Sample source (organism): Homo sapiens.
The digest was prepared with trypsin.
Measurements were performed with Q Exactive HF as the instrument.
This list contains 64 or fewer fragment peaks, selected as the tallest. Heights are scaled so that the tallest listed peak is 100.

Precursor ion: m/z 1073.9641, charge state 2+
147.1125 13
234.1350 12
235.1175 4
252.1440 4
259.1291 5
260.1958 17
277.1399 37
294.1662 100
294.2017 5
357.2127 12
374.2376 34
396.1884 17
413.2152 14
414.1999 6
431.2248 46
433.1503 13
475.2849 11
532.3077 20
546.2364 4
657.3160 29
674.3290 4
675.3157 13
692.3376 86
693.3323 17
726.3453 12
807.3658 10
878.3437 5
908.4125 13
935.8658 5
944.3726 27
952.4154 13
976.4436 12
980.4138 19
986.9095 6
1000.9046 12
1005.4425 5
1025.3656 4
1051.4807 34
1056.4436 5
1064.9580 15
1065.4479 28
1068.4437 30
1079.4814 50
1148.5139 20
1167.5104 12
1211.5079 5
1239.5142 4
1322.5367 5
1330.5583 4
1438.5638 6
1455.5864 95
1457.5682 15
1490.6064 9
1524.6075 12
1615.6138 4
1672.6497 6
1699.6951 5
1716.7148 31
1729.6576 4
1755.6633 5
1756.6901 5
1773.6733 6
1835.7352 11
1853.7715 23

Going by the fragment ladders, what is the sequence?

Converting the precursor at m/z 1073.9641 (2+) to neutral mass gives 2145.914 Da.

The y series is read from the C-terminus and starts from water plus a proton (19.018):
y1 147.1125: +128.0947 = K
y2 260.1958: +113.0833 = L/I
y3 374.2376: +114.0418 = N
y4 475.2849: +101.0473 = T
y5 532.3077: +57.0228 = G
y6 692.3376: +160.0299 = C(+57.02)
y7 807.3658: +115.0282 = D
y8 908.4125: +101.0467 = T
y9 1068.4437: +160.0312 = C(+57.02)
y10 1167.5104: +99.0667 = V
y12 1490.6064: +323.0960 = tentatively C(+57.02) + Y, order unknown
y14 1716.7148: +226.1084 = tentatively E + P, order unknown
y15 1853.7715: +137.0567 = H
Delta mass, final y ion to intact peptide (MH+): 293.15 = tentatively H + R, order unknown

Reading from the N-terminal end, the b series starts at a proton (1.007):
b2 294.1662: +293.1589 = tentatively H + R, order unknown
b3 431.2248: +137.0586 = H
b5 657.3160: +226.0912 = tentatively E + P, order unknown
b7 980.4138: +323.0978 = tentatively C(+57.02) + Y, order unknown
b8 1079.4814: +99.0676 = V
b9 1239.5142: +160.0328 = C(+57.02)
b11 1455.5864: +216.0722 = tentatively D + T, or E + S, order unknown
b12 1615.6138: +160.0274 = C(+57.02)
b13 1672.6497: +57.0359 = G

Together the steps give <gap 293.1589>H<gap 226.0912><gap 323.0978>VC[+57.0215]TDC[+57.0215]GTNLK, with each open stretch written as its mass. Each L may be isoleucine.

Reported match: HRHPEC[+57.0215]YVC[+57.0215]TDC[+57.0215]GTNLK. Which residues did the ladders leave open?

- HR: calculated 293.160, observed 293.1589
- PE: calculated 226.095, observed 226.0912
- C[+57.0215]Y: calculated 323.094, observed 323.0978
The whole peptide comes to 2145.914 Da, against 2145.914 measured.

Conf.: firm, 99%
Annotation:
- y1, 147.1125
- int(HP), 235.1175
- y2, 260.1958
- b2-NH3, 277.1399
- b2, 294.1662
- y3-NH3, 357.2127
- y3, 374.2376
- b3-H2O, 413.2152
- b3-NH3, 414.1999
- b3, 431.2248
- int(C[+57.0215]GTN), 433.1503
- y4, 475.2849
- y5, 532.3077
- b5, 657.3160
- y6-H2O, 674.3290
- y6-NH3, 675.3157
- y6, 692.3376
- y7, 807.3658
- b14-H2O 2+, 878.3437
- y8, 908.4125
- b15 2+, 944.3726
- a7, 952.4154
- b7, 980.4138
- b16 2+, 1000.9046
- y16 2+, 1005.4425
- a8, 1051.4807
- parent-H2O 2+, 1064.9580
- parent-NH3 2+, 1065.4479
- y9, 1068.4437
- b8, 1079.4814
- y10, 1167.5104
- b9, 1239.5142
- b10-H2O, 1322.5367
- b11-NH3, 1438.5638
- b11, 1455.5864
- y12, 1490.6064
- b12, 1615.6138
- b13, 1672.6497
- y14, 1716.7148
- b14-H2O, 1755.6633
- b14, 1773.6733
- y15-H2O, 1835.7352
- y15, 1853.7715